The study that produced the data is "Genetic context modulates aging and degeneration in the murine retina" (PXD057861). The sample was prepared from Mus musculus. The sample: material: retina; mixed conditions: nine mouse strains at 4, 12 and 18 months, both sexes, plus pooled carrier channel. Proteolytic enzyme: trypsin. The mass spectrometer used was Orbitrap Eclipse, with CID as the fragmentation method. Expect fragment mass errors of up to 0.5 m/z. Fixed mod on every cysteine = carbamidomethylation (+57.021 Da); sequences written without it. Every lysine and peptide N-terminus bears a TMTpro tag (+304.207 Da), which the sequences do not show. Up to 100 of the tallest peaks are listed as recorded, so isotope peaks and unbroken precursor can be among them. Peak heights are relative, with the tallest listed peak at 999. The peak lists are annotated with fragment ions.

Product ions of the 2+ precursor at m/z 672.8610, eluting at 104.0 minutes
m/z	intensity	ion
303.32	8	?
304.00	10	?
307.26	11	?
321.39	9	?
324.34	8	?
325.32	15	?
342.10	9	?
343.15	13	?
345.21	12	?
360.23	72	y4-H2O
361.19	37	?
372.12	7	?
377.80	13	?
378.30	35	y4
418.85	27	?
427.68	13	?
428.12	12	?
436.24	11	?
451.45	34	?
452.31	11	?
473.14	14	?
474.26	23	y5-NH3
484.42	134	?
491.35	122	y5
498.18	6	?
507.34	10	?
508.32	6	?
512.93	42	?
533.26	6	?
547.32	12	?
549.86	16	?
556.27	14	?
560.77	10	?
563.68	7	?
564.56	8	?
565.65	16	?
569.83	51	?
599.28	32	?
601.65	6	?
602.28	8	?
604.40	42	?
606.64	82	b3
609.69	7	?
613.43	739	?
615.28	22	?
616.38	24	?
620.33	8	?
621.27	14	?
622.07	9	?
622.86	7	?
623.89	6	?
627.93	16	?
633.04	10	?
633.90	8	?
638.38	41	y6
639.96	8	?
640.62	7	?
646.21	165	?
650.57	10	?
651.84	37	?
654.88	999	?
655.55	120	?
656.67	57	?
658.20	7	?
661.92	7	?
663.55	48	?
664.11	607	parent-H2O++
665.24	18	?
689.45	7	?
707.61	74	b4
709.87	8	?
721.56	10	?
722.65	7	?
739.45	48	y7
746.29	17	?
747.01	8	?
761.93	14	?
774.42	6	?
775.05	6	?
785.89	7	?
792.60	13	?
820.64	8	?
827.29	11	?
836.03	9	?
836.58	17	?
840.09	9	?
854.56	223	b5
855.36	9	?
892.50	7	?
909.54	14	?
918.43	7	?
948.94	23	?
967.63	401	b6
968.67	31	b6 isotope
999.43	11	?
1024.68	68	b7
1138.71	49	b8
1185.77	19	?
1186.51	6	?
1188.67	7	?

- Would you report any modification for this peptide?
  Nope.

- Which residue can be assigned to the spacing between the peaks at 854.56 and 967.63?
  It works out to 113.07, which fits leucine or isoleucine (L/I) (residue mass 113.08).

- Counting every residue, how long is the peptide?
  10 amino acid residues.

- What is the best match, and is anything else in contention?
  MAVTFIGNST
Assignment confidence: confident

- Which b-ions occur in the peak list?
  b3, b4, b5, b6, b7 and b8.